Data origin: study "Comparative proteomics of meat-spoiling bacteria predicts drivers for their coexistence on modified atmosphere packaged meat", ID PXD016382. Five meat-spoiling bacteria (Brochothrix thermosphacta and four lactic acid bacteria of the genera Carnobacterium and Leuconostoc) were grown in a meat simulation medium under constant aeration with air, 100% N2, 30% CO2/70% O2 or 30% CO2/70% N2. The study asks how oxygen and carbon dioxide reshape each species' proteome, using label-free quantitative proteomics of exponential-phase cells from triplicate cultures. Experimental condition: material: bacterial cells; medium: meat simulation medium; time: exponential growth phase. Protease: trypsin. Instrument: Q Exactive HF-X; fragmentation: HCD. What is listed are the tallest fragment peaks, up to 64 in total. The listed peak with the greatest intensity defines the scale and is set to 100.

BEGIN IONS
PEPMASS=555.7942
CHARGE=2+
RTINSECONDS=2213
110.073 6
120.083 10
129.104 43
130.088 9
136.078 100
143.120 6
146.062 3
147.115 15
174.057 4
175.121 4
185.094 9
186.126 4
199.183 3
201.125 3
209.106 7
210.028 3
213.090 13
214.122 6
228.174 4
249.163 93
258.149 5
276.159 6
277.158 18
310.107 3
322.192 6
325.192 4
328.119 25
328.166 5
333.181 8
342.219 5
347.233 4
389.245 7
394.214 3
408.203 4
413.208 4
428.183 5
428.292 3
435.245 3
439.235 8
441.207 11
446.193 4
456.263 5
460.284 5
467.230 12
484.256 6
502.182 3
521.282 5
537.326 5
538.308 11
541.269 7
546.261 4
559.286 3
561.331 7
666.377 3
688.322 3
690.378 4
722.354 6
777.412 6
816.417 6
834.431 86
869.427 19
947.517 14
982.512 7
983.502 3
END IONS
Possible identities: {"YLGSETALEK": "99%"}
Modified residues: none | Elemental formula: C49H79N11O18 | Theoretical neutral mass: 1109.5605 Da | Explained intensity: 59% | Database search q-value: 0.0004 | Protein match: Carboxymuconolactone decarboxylase family protein (RAK27_09100, A0AAW9JTF1) | Protein positions: 24-33 | Taxon: Carnobacterium maltaromaticum | Order taken from the database: none
Peak labels: 129.10 [y1-H2O]; 130.09 [y1-NH3]; 136.08 [imm Y]; 147.12 [y1]; 249.16 [a2]; 258.15 [y2-H2O]; 276.16 [y2]; 277.16 [b2]; 389.25 [y3]; 460.28 [y4]; 561.33 [y5]; 690.38 [y6]; 777.41 [y7]; 816.42 [y8-H2O]; 834.43 [y8]; 947.52 [y9]